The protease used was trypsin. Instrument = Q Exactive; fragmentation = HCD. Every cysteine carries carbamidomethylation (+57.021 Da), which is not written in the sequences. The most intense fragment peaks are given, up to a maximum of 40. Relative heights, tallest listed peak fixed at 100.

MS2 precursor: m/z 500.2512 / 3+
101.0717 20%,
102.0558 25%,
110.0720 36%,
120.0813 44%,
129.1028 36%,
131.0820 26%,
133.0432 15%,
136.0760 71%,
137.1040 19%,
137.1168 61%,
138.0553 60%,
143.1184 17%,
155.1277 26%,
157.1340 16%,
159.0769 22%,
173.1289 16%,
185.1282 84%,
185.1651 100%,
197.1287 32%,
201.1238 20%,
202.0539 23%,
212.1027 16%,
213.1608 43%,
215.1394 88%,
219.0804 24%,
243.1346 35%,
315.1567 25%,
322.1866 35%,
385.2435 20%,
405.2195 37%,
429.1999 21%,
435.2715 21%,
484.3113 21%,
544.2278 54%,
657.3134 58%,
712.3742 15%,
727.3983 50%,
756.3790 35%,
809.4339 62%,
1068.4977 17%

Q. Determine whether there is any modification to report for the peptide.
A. Yes, namely oxidation on M4 and a heavy SILAC label on R13.

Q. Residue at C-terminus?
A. The residue is arginine (R).

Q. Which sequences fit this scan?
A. VLAM(+15.99)SGDPNYLHR(+10.01)
Conf.: almost certain
Close rivals: none

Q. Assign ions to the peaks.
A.
185.1282 → y1
322.1866 → y2
435.2715 → y3
712.3742 → y5
809.4339 → y6
405.2195 → y6^2
213.1608 → b2
185.1651 → a2
110.0720 → H immonium
136.0760 → Y immonium